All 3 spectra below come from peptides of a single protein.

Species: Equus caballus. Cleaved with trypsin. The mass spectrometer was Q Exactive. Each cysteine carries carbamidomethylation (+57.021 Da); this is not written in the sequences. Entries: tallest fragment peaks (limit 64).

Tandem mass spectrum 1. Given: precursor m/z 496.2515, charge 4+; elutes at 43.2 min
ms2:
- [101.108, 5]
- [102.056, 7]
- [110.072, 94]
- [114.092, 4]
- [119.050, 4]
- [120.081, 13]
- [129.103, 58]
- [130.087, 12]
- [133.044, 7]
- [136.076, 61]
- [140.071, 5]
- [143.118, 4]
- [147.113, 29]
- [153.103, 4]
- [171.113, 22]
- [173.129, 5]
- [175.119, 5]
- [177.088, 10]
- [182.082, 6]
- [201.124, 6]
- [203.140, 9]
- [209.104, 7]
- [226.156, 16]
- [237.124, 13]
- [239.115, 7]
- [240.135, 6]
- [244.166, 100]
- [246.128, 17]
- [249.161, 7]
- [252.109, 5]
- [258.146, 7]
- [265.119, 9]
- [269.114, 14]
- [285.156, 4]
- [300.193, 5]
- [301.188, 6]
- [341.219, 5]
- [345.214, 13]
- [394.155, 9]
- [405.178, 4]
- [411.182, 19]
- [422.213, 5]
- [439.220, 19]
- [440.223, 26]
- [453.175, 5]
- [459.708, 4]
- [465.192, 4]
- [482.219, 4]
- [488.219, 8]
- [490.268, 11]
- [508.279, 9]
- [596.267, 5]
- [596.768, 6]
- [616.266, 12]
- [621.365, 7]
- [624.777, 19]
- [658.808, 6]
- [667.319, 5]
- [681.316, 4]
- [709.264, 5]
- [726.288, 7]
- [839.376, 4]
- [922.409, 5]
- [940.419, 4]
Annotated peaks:
  101.108 K immonium
  102.056 E immonium
  110.072 H immonium
  129.103 y1-H2O
  130.087 y1-NH3
  133.044 a1
  136.076 Y immonium
  143.118 int GI-CO
  147.113 y1
  171.113 int GI
  209.104 int HA
  226.156 y2-H2O
  237.124 int YT-CO
  239.115 int TH
  244.166 y2
  246.128 a2
  252.109 int HN
  265.119 int YT
  285.156 int NGI
  345.214 y3
  411.182 b3
  422.213 int HNGI
  453.175 int HAED
  482.219 b4
  490.268 y4-H2O
  508.279 y4
  596.267 b10 2+
  596.768 b10 2+ M+1
  616.266 b11-NH3 2+
  621.365 y5
  624.777 b11 2+
  681.316 b12 2+
  726.288 b6
  839.376 b7
  922.409 b8-H2O
  940.419 b8
Peptide call: CIHAEDITHNGIIYTPK (confidence 0.99)

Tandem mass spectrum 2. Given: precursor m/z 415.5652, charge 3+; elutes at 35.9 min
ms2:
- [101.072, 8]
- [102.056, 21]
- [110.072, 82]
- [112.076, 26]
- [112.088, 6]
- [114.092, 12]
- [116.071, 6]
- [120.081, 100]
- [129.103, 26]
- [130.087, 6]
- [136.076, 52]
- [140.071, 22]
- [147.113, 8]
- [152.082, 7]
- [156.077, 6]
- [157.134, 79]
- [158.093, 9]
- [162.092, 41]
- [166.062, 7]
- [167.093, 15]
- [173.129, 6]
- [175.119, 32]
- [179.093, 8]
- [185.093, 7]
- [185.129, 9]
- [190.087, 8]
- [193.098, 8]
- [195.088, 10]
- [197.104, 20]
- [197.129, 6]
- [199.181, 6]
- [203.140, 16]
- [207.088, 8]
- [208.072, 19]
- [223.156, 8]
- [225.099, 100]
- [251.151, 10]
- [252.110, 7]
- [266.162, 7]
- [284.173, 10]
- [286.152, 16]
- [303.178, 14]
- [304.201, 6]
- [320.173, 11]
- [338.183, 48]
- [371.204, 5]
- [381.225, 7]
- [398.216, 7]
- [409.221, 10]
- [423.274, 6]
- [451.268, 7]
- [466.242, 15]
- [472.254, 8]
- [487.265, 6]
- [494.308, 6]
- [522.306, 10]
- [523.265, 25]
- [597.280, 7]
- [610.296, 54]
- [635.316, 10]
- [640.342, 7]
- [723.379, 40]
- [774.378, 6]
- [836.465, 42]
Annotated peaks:
  101.072 Q immonium
  110.072 H immonium
  112.088 R-NH3 immonium
  136.076 Y immonium
  157.134 a2
  158.093 y1-NH3
  175.119 y1
  185.129 b2
  197.104 int SH-CO
  207.088 int SH-H2O
  223.156 int HL-CO
  225.099 int SH
  251.151 int HL
  286.152 y2-NH3
  303.178 y2
  320.173 int ISH-H2O
  338.183 int ISH
  381.225 a4
  409.221 b4
  451.268 int ISHL
  466.242 y3
  487.265 y8 2+
  494.308 a5
  522.306 b5
  523.265 y4
  610.296 y5
  723.379 y6
  836.465 y7
Peptide call: AISHLISGYQR (confidence 0.99)

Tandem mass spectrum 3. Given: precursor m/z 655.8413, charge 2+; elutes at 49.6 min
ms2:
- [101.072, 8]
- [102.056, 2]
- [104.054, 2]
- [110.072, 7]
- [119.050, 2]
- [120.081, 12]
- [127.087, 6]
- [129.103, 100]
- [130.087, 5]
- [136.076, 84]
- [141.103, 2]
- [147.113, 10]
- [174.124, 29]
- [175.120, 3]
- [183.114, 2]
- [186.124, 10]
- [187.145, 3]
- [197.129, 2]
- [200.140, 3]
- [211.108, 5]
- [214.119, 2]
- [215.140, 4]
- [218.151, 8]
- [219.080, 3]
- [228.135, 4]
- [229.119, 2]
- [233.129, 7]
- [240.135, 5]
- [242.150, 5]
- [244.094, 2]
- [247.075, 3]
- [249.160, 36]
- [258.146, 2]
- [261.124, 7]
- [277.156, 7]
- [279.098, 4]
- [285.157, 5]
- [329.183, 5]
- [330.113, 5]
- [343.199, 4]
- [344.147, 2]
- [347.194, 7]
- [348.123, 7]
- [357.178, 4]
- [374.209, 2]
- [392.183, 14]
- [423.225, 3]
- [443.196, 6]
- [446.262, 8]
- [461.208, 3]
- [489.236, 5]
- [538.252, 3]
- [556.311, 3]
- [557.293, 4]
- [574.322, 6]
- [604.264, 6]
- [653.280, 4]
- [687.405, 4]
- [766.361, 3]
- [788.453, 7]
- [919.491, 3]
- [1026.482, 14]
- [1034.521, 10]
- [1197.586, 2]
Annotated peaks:
  101.072 Q immonium
  102.056 E immonium
  104.054 M immonium
  129.103 y1-H2O
  130.087 y1-NH3
  136.076 Y immonium
  147.113 y1
  187.145 int TI-CO
  197.129 int TI-H2O
  200.140 y2-H2O
  211.108 int VE-H2O
  215.140 int TI
  218.151 y2
  219.080 int DM-CO
  228.135 int QV
  229.119 int VE
  242.150 int IQ
  247.075 int DM
  249.160 a2
  277.156 b2
  279.098 int YD
  329.183 y3-H2O
  330.113 int DMT-H2O
  343.199 int TIQ
  347.194 y3
  348.123 int DMT
  357.178 int QVE
  392.183 b3
  446.262 y4
  461.208 int DMTI
  556.311 y5-H2O
  557.293 y5-NH3
  574.322 y5
  687.405 y6
  788.453 y7
  919.491 y8
  1034.521 y9
  1197.586 y10
Peptide call: LYDMTIQVEAK (confidence 0.99)

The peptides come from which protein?
Pregnancy zone protein (LOC100061763, F6REX3).

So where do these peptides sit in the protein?
LYDMTIQVEAK (313-323), CIHAEDITHNGIIYTPK (641-657), AISHLISGYQR (1010-1020).

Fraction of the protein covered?
Coverage 3% (39/1477 residues).